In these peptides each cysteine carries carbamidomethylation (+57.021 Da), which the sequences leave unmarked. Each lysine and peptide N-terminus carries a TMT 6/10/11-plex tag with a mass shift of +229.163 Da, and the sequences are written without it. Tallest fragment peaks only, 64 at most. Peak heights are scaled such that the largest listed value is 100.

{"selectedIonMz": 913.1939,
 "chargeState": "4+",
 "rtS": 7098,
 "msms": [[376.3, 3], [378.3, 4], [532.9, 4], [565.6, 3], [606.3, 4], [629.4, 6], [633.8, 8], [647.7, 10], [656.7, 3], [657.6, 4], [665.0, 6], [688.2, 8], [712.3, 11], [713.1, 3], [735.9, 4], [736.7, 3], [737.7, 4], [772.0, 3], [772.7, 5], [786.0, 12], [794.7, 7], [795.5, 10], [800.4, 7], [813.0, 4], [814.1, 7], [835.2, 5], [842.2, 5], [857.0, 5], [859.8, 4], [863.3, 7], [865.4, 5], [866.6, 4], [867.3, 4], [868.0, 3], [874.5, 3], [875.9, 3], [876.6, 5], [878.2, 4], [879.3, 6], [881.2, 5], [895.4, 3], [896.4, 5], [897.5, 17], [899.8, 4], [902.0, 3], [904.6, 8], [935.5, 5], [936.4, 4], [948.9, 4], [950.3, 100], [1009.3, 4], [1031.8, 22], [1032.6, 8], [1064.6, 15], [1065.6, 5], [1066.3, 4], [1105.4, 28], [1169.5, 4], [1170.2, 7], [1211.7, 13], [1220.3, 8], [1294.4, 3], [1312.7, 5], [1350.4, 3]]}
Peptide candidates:
1. ALAGETYEFTEM(+15.99)YPAMEAAAQAENRPDAK	very strong, 98%
Modified residues: oxidation on M12; Chemical formula: C153[13C]8H247N37[15N]2O53S2; Error: -0.5 ppm; Matched intensity: 39%; Bonds covered: 7 of 28; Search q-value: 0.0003; Source protein: Rubrerythrin family protein (PAPYR_10151, A0ABQ8U6J6); Protein positions: 73-101; Precursor neutral mass: 3648.746 Da
Marked peaks: 950.3 y(16)++, 1105.4 y(18)++, 1031.8 y(17)++, 1064.6 b(8), 1065.6 b(8) M+1, 1312.7 b(10), 935.5 b(7), 1169.5 y(19)++, 936.4 b(7) M+1, 376.3 y(1)

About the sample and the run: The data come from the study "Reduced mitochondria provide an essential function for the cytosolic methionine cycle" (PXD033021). The origin of the sample is Paratrimastix pyriformis. Recorded for this sample: material: cells; tmt channels: differential centrifugation subcellular fractions (LOPIT). Proteins were subjected to digestion with trypsin. How were the spectra acquired? On Orbitrap Fusion, using CID. Fragment m/z values are accurate only to about 0.5.